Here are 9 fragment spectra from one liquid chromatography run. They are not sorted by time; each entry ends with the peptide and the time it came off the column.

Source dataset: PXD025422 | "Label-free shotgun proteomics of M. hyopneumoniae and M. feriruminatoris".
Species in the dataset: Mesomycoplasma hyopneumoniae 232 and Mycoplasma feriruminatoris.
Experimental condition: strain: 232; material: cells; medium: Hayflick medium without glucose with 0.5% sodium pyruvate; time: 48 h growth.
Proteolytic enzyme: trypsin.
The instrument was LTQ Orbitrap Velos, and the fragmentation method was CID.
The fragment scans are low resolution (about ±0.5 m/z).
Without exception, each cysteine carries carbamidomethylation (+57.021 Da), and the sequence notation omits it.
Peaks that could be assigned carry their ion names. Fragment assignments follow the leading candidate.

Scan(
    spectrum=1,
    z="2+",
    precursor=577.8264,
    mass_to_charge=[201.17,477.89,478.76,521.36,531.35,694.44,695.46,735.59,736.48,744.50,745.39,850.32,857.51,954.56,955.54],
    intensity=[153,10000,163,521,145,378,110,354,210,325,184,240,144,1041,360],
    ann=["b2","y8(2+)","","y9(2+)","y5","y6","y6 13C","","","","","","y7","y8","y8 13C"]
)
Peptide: ISPYYGIITK (prob. 0.99)
Elution time: 66.6 minutes

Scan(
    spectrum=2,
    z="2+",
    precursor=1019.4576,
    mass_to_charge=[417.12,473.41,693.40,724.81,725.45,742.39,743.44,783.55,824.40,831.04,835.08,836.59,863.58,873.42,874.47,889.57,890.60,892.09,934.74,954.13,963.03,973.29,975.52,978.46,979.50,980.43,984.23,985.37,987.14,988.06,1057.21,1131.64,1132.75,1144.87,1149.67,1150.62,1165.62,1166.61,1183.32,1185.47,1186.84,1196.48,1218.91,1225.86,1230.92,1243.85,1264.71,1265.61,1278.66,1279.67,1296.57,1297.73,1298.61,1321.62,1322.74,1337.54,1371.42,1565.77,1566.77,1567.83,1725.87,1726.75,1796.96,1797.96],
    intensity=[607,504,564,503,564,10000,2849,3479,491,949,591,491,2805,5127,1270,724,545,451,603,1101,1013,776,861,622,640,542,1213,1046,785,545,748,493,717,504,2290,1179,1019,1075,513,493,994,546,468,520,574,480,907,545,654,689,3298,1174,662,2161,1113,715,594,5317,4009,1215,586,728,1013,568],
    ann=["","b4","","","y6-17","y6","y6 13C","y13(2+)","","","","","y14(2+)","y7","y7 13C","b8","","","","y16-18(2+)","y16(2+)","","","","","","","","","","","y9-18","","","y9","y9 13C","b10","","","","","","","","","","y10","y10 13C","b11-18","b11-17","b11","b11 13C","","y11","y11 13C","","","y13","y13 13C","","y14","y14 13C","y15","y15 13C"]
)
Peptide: LQACPFGDFEMPNLENR (prob. 0.99)
Elution time: 93.4 minutes

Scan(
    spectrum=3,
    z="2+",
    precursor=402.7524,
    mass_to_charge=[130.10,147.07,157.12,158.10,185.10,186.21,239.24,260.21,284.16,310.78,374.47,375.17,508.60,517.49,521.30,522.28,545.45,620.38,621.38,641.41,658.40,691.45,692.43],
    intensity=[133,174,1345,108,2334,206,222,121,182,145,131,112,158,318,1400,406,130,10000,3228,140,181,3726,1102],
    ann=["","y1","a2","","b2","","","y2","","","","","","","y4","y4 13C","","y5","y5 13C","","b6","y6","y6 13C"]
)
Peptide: IAVNFIK (prob. 0.99)
Elution time: 61.7 minutes

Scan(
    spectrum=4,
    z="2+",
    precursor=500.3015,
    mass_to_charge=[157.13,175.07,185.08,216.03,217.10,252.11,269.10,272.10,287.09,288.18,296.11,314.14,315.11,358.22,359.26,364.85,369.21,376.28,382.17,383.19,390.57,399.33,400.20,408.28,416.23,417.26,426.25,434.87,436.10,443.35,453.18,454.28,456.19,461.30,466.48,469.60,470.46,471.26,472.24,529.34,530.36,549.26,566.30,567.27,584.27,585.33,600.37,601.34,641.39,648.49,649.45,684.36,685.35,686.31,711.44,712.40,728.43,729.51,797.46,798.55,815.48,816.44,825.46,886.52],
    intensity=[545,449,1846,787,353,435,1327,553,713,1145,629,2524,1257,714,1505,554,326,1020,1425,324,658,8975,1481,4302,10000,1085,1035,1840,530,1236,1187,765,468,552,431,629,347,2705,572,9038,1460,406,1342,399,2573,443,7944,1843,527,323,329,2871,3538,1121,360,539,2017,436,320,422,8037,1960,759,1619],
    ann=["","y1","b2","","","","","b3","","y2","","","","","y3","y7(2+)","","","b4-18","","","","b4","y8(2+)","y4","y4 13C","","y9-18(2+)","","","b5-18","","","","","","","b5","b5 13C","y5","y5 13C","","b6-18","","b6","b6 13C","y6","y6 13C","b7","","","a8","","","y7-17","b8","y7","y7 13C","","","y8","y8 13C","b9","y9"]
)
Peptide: IASQALGALR (prob. 0.99)
Elution time: 51.5 minutes

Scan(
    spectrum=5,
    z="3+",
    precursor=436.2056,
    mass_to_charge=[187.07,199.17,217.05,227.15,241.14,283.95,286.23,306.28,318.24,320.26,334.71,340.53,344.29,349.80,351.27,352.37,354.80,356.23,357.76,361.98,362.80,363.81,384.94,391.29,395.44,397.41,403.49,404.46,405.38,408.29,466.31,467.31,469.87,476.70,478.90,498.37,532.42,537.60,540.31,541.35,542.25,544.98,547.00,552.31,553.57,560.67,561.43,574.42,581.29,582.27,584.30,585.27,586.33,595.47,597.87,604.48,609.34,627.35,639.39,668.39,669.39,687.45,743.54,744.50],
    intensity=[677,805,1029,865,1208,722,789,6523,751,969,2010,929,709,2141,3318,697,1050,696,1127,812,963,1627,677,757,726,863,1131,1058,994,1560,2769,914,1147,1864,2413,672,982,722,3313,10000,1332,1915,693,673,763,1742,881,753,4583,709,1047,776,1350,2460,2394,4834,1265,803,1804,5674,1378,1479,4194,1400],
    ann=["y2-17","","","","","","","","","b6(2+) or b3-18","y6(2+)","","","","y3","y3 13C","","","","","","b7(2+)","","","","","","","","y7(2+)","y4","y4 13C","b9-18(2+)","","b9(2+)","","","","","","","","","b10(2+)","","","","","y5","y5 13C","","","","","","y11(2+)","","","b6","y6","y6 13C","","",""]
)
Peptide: VTHGPFSDDFGK (prob. 0.99)
Elution time: 51.8 minutes

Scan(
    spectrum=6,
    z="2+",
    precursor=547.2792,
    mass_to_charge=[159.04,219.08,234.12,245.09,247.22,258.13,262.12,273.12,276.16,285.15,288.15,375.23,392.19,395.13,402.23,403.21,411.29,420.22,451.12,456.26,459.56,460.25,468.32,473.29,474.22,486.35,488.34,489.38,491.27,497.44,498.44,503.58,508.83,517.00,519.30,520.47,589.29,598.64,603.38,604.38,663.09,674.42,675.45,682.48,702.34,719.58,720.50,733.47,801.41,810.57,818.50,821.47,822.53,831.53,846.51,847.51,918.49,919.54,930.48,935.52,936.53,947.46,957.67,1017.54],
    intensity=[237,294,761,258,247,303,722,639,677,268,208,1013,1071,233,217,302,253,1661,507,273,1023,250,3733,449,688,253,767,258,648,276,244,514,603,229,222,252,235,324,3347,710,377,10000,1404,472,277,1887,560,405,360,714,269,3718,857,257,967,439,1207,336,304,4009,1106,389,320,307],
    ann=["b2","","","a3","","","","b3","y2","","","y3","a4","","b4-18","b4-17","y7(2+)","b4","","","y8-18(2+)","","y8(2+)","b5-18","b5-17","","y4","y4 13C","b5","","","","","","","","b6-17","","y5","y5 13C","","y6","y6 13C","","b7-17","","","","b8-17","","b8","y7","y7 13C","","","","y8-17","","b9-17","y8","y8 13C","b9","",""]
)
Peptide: SANFADLVEK (prob. 0.99)
Elution time: 65.0 minutes

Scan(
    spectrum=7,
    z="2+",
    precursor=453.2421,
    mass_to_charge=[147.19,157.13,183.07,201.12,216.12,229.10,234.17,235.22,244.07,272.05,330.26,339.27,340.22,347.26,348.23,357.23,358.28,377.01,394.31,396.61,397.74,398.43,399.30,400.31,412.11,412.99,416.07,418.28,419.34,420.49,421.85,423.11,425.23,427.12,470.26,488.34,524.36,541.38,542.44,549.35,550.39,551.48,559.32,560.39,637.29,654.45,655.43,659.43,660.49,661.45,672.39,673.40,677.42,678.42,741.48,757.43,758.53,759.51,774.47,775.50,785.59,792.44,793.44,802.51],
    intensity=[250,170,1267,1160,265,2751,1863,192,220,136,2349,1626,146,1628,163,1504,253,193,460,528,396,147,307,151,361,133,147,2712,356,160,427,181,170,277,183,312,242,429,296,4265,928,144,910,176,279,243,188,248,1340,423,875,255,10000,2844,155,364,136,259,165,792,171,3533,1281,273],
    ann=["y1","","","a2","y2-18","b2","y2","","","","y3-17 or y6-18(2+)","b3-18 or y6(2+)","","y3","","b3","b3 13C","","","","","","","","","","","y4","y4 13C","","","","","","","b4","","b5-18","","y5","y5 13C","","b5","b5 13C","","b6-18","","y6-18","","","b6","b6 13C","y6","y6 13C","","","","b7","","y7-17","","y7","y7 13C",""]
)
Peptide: LDQMAISK (prob. 0.99)
Elution time: 36.5 minutes

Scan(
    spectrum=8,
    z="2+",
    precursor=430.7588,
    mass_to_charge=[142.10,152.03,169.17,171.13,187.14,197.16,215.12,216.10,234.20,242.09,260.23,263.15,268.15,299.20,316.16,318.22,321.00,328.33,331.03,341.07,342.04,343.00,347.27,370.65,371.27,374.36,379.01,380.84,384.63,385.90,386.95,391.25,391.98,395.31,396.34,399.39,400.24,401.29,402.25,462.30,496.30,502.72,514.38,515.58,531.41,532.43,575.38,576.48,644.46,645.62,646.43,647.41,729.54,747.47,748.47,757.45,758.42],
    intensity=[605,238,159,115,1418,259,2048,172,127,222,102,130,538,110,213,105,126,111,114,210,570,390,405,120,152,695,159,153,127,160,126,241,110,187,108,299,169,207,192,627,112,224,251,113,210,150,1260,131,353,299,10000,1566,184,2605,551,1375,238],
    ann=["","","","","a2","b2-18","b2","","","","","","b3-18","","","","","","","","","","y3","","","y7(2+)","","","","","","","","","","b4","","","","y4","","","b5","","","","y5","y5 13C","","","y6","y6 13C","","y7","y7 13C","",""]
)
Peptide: ITALDLSK (prob. 0.99)
Elution time: 51.8 minutes

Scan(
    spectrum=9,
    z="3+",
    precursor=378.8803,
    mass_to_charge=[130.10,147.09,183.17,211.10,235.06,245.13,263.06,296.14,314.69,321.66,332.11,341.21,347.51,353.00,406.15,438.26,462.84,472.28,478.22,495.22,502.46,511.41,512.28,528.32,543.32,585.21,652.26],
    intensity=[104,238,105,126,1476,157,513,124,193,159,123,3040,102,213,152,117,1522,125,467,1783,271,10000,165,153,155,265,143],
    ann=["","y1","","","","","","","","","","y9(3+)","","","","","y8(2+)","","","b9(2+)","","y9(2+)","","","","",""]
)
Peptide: IPLGHDNQLK (prob. 0.99)
Elution time: 33.8 minutes